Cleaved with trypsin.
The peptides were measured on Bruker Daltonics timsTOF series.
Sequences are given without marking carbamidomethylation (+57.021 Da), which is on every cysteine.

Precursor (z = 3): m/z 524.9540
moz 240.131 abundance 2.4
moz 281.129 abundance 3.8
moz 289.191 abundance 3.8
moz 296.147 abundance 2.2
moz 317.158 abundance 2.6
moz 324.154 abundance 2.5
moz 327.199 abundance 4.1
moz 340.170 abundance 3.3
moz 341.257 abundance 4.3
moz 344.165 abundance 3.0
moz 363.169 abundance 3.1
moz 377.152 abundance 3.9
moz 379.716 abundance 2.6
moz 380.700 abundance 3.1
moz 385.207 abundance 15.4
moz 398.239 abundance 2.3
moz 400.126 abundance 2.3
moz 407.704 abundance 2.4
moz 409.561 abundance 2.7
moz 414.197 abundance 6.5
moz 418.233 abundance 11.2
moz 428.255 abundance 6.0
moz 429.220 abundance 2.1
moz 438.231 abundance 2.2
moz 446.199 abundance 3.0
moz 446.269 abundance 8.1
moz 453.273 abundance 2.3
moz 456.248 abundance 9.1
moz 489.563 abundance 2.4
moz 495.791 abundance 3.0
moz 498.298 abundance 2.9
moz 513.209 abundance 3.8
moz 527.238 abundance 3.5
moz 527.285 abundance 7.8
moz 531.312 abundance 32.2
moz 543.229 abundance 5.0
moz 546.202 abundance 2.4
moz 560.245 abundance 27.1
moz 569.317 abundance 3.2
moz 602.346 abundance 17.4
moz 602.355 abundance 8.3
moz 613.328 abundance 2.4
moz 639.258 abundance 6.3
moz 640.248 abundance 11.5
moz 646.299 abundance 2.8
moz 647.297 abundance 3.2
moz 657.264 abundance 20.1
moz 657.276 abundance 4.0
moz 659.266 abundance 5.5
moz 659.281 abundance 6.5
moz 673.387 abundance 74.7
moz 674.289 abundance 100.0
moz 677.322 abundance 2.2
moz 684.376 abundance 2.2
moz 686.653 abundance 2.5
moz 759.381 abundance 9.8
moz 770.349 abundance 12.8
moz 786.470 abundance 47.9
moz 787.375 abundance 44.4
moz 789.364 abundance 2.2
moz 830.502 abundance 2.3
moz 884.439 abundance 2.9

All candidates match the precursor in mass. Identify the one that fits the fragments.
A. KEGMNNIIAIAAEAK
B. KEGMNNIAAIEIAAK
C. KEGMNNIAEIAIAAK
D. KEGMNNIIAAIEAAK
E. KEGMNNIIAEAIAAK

The answer is D. b and y ions matched: 8 for A, 7 for B, 6 for C, 10 for D and 8 for E.

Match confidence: very high
Ions assigned: b2-H2O at 240.131, y3 at 289.191, internal AAIE at 385.207, y4 at 418.233, b4 at 446.199, y10-H2O++ at 498.298, y5 at 531.312, b5-NH3 at 543.229, b5 at 560.245, b11-H2O++ at 569.317, y6 at 602.355, a6 at 646.299, b6-NH3 at 657.264, y7 at 673.387, b6 at 674.289, a7 at 759.381, b7-NH3 at 770.349, y8 at 786.470, b7 at 787.375